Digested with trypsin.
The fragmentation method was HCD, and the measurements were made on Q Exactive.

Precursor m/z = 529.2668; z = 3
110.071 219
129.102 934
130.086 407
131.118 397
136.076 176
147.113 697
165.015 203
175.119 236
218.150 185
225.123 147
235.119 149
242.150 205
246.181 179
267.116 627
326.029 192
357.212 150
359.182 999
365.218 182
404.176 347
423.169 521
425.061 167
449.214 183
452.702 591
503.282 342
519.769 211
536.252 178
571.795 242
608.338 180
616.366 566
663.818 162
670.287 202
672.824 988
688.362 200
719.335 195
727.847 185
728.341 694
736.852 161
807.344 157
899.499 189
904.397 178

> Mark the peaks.
y1 147.113, y2 218.150, y3 365.218, y5 608.338, y7 899.499, y9^2+ 571.795, y11^2+ 672.824, y12^2+ 736.852, b2 242.150, y1-H2O 129.102, y1-NH3 130.086, y11-H2O^2+ 663.818, y12-H2O^2+ 727.847, y12-NH3^2+ 728.341, b2-NH3 225.123, imm Y 136.076

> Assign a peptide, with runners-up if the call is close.
LQSDNEYKKDFAK [0.99]

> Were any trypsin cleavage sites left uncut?
n = 2; after K8 and K9.